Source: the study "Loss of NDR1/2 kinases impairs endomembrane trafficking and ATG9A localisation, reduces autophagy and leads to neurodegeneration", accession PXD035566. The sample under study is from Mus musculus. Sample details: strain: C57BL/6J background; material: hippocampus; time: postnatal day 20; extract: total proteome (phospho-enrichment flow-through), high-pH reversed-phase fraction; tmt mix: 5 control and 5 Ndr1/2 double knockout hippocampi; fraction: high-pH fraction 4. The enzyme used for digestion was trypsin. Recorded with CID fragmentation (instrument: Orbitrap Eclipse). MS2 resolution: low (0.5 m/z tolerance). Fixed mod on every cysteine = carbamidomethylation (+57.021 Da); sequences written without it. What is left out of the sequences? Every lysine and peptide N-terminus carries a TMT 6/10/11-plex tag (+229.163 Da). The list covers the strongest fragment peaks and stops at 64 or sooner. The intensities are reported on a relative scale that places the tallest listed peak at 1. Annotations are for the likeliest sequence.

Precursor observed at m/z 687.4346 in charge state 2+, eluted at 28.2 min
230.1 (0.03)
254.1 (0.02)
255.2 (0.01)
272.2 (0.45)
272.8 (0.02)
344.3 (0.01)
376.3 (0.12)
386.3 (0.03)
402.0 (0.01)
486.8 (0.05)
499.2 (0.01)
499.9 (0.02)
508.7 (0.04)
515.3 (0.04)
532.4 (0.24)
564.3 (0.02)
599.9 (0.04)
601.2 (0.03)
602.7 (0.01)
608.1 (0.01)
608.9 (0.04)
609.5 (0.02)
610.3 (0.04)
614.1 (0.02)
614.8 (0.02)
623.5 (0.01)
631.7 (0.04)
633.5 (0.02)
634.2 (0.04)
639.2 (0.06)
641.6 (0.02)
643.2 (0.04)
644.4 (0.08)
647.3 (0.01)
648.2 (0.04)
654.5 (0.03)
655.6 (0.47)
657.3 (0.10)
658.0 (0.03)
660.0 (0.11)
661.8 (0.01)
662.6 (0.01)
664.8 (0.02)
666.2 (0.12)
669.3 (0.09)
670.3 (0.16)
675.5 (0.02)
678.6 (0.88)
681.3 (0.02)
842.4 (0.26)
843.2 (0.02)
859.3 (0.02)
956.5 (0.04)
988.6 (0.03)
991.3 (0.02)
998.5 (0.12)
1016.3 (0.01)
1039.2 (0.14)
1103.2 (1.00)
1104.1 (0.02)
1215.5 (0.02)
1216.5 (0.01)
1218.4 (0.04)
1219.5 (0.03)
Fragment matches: y1 376.3, b1 386.3, y2 532.4, b3-H2O 610.3, precursor-H2O 2+ 678.6, b5 842.4, y6 988.6, b6 998.5
Candidates: {"RELVDRK": "likely, 75%", "REIVDRK": "long shot, 10%"}
These differ only by I and L, which have the same mass.
Observed mass: 1372.855 Da